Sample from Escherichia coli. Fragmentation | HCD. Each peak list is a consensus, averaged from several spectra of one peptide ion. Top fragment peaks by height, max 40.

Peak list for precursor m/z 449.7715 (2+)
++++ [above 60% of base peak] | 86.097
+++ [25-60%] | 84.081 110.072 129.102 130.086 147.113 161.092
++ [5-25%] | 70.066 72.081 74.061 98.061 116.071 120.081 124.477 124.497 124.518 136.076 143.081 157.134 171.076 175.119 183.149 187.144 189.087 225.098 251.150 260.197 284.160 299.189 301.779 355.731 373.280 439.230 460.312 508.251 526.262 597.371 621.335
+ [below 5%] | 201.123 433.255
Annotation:
mz,ion
147.113,y_1
260.197,y_2
373.280,y_3
460.312,y_4
597.371,y_5
299.189,y_5(2+)
355.731,y_6(2+)
189.087,b_2
439.230,b_4
526.262,b_5
129.102,y_1-H2O
130.086,y_1-NH3
171.076,b_2-H2O
284.160,b_3-H2O
508.251,b_5-H2O
621.335,b_6-H2O
161.092,a_2
201.123,int. SI
225.098,int. HS
251.150,int. IH
74.061,immonium T
84.081,immonium K-NH3
86.097,immonium L/I
110.072,immonium H
Hits:
- STIHSILK (confidence 50%)
- STLHSLLK (confidence 50%)